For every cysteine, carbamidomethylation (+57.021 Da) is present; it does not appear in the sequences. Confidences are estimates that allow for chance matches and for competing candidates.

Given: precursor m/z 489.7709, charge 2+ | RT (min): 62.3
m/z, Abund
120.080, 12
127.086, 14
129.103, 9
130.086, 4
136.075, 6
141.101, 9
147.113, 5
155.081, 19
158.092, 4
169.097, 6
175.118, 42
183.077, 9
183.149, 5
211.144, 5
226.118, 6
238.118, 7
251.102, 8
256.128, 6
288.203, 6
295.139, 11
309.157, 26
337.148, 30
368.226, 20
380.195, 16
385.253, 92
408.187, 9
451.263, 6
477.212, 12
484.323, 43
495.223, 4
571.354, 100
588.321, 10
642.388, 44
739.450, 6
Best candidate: [-17.0265]-QAGPASVPLR
Confidence in the match: 99%
Mods: cyclisation to pyroglutamate on the N-terminus
Elemental formula: C43H71N13O13
Theoretical neutral mass: 977.5294 Da
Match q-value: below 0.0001
Protein: Protein disulfide-isomerase A3 (Pdia3, P11598)
Location: 131-140
Taxon: Rattus norvegicus
Assignments:
y5 571.354
y3 385.253
y6 642.388
y4 484.323
y1 175.118
b4 337.148
a4 309.157
y3-NH3 368.226
a2 155.081
b6-H2O 477.212
b2 183.077
internal PA-CO 141.101
b5 408.187
internal PAS-H2O 238.118
internal PA 169.097
y7 739.450
internal PAS 256.128
internal AGP 226.118
y2 288.203
internal PL 211.144
internal PL-CO 183.149
y1-NH3 158.092
b6 495.223

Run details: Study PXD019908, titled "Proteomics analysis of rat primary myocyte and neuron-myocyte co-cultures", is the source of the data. Taxonomy: Rattus norvegicus. Protease: trypsin. Acquisition was done on Q Exactive.